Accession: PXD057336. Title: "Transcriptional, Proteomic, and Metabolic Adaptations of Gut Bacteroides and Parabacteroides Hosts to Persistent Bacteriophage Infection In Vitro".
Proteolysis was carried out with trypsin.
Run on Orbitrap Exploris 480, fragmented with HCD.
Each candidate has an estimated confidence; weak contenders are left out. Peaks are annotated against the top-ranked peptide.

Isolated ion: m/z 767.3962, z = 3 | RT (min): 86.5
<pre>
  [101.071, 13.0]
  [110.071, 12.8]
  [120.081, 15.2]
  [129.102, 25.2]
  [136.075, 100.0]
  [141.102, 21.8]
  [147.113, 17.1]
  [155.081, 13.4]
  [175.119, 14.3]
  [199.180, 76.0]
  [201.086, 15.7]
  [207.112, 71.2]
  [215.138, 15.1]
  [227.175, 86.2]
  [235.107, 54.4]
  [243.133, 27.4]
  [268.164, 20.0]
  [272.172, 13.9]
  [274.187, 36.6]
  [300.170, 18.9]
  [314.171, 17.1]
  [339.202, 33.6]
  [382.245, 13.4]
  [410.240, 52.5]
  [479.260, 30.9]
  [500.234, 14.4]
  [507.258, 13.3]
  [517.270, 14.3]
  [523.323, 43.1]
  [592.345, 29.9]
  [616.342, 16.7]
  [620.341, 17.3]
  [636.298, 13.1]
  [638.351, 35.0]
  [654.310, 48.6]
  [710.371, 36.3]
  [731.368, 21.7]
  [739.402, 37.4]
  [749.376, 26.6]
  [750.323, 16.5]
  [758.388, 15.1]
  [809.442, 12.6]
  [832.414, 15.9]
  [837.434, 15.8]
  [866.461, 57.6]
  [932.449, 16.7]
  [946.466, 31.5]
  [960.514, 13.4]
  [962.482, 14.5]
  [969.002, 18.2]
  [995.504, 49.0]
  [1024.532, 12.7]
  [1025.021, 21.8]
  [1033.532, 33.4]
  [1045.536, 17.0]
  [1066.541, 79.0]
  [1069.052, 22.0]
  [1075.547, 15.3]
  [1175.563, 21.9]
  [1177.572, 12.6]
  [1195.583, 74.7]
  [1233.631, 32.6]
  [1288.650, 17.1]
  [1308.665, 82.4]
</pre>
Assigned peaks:
* 175.12 = y1
* 274.19 = y2
* 517.27 = y4
* 616.34 = y5
* 731.37 = y6
* 832.41 = y7
* 946.47 = y8
* 1175.56 = y10
* 1288.65 = y11
* 969.00 = y17++
* 1033.53 = y18++
* 1069.05 = y19++
* 235.11 = b2
* 1024.53 = y18-H2O++
* 1025.02 = y18-NH3++
* 207.11 = a2
* 479.26 = internal EVLH
* 101.07 = imm. Q
* 110.07 = imm. H
* 136.08 = imm. Y
Best match: YAEGEVLHLLTQNTDVQDVR
Estimated confidence: probable, 90%
Other possibilities: none found
PTMs: none
Elemental formula: C99H158N28O35
Theoretical neutral mass: 2299.1444 Da
Explained intensity: 30%
Bonds covered: 12 of 19
Neutral mass: 2299.167 Da
Looks chimeric with: IIIEAEGVSYEIAK (2+, m/z 767.92): y1 147.11, b2 227.18, y6 710.37, y7 809.44, y8 866.46, y9 995.50, y10 1066.54, y11 1195.58, y12 1308.67